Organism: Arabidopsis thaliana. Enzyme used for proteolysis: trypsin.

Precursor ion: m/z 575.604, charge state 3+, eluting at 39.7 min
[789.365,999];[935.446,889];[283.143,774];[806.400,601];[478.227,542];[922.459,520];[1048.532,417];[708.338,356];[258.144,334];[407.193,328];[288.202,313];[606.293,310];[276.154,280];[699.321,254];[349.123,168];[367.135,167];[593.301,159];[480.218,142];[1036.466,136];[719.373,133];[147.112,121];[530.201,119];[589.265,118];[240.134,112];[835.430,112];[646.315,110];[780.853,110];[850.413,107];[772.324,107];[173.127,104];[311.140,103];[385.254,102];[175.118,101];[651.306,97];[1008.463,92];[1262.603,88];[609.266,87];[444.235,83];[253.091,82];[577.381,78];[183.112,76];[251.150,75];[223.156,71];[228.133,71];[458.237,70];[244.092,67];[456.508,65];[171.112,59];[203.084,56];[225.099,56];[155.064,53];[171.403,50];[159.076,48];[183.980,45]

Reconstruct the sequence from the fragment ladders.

The precursor is at m/z 575.604, its charge is 3+, and its neutral mass is 1723.790 Da.

y series, C-terminal residue first, counted from water plus a proton (19.018):
y1 147.112: +128.094 = K
y2 276.154: +129.042 = E
y3 407.193: +131.039 = M
y4 478.227: +71.034 = A
y5 606.293: +128.066 = Q
y6 719.373: +113.080 = L/I
y7 806.400: +87.027 = S
y8 935.446: +129.046 = E
y9 1048.532: +113.086 = L/I
The last y ion falls 676.27 short of MH+, which corresponds to a stretch of undetermined residues

Combined: [gap 676.27]LESLQAMEK. These steps give only the mass of each gap. Read L as L or I.

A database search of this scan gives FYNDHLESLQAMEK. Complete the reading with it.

676.27 = FYNDH (calculated 676.261)
Whole peptide: calculated 1723.788 Da, measured 1723.790.

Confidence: very high, 99%
Peak annotations: 147.112 -> y1, 203.084 -> int(AM), 223.156 -> int(HL-CO), 225.099 -> int(DH-CO), 251.150 -> int(HL), 253.091 -> int(DH), 258.144 -> y2-H2O, 276.154 -> y2, 283.143 -> a2, 311.140 -> b2, 367.135 -> int(NDH), 407.193 -> y3, 478.227 -> y4, 480.218 -> int(NDHL), 530.201 -> int(YNDH), 589.265 -> y5-NH3, 593.301 -> y10(2+), 606.293 -> y5, 699.321 -> y12-NH3(2+), 719.373 -> y6, 780.853 -> b13-H2O(2+), 789.365 -> y13(2+), 806.400 -> y7, 935.446 -> y8, 1048.532 -> y9